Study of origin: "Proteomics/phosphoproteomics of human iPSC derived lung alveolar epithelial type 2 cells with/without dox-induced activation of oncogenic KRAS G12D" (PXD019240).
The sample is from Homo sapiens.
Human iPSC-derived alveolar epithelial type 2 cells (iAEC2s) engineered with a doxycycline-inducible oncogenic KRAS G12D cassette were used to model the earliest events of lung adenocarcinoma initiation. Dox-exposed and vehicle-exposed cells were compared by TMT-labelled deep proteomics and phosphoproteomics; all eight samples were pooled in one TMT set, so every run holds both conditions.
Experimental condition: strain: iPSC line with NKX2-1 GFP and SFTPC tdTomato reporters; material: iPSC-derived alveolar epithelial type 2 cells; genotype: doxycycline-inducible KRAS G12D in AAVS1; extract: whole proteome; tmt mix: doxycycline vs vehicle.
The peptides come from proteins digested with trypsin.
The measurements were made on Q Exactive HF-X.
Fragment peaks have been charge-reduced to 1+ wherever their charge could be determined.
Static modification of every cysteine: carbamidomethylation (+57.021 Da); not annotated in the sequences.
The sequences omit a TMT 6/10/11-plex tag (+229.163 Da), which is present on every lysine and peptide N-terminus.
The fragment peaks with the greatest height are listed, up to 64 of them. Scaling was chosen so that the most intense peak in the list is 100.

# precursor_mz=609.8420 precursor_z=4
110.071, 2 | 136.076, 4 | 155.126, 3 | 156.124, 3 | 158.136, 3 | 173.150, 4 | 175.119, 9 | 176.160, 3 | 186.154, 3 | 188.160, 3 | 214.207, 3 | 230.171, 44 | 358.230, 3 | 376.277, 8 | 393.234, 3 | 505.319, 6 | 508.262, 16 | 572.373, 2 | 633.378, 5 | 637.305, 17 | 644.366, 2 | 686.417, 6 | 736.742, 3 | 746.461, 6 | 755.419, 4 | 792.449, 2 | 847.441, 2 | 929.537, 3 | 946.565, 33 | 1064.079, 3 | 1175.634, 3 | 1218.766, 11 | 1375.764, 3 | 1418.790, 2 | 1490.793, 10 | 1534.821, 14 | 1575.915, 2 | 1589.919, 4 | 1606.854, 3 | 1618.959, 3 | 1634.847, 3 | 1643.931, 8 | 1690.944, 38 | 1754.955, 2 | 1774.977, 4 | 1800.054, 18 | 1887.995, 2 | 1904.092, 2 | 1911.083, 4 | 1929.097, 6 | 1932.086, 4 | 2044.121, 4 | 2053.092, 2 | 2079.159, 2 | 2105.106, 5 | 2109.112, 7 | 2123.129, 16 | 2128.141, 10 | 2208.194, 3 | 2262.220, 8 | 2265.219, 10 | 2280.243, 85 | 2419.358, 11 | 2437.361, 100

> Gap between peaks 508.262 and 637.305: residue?
A gap of 129.043 fits glutamate (E), residue mass 129.043.

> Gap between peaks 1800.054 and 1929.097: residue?
Delta = 129.043; match: glutamate (E) (residue mass 129.043).

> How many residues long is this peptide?
Residues: 16.

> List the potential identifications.
YDEPLGKNDGSVNGKR
How sure: 0.99

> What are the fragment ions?
136.076	imm. Y
175.119	y1
230.171	intact tag
393.234	b1
508.262	b2
572.373	y3-NH3
637.305	b3
686.417	y4-NH3
847.441	b5
929.537	y7-NH3
946.565	y7
1175.634	y9
1375.764	b8
1490.793	b9
1589.919	y11
1606.854	a11
1634.847	b11
1800.054	y13
1911.083	y14-H2O
1929.097	y14
2044.121	y15
2262.220	b15

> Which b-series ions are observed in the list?
b1, b2, b3, b5, b8, b9, b11 and b15.

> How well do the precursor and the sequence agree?
The m/z calculates to 609.8417, so the error is +0.5 ppm.

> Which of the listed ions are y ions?
y1, y7, y9, y11, y13, y14 and y15.

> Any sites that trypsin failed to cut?
2, namely after K7 and K15.